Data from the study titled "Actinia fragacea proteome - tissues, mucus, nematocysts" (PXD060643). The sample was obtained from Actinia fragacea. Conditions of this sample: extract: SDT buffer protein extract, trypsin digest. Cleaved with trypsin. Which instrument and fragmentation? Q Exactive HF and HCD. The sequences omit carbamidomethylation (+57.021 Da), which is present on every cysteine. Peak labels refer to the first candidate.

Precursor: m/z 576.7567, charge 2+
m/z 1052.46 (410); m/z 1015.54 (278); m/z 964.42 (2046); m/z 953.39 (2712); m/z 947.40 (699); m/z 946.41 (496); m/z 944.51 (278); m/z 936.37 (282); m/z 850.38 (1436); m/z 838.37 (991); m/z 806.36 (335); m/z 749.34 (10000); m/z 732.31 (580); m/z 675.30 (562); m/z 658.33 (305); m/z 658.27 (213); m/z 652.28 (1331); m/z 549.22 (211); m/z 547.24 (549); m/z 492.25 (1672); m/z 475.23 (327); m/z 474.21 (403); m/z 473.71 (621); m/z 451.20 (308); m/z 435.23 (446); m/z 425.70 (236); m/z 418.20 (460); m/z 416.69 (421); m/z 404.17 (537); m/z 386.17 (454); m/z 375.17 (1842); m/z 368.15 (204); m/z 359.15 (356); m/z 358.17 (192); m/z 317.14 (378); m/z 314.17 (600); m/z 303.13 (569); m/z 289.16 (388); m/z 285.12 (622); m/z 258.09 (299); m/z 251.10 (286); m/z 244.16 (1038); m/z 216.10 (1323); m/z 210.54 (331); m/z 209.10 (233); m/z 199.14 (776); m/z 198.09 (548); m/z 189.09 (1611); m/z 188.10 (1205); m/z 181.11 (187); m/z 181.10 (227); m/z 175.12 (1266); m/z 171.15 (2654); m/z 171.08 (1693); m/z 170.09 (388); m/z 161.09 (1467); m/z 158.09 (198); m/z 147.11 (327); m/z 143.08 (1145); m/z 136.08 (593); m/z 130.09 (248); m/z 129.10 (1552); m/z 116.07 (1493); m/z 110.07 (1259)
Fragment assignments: y1 (175.12); y3 (435.23); y4 (492.25); y5 (652.28); y6 (749.34); y6^2 (375.17); y7 (850.38); y7^2 (425.70); y8 (964.42); b2 (189.09); b3 (303.13); b4 (404.17); y1-NH3 (158.09); y3-NH3 (418.20); y4-NH3 (475.23); y6-NH3 (732.31); y7-H2O^2 (416.69); y8-H2O (946.41); y8-NH3 (947.40); y8-H2O^2 (473.71); y8-NH3^2 (474.21); b2-H2O (171.08); b3-H2O (285.12); b4-H2O (386.17); a2 (161.09); TN-CO internal (188.10); TN-H2O internal (198.09); TN internal (216.10); PC internal (258.09); TNT internal (317.14); Y immonium (136.08)
ID: STNTPCGPYR (almost certain)
PTMs: only the fixed ones; Theoretical neutral mass: 1151.5030 Da; Mass error: -3.6 ppm; Matched intensity: 63%; Cleavages seen: 7 of 9; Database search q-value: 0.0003; Precursor neutral mass: 1151.499 Da; Peptide ends: one end was not made by the enzyme; Order not shown by the fragments: S1-T2, P8-Y9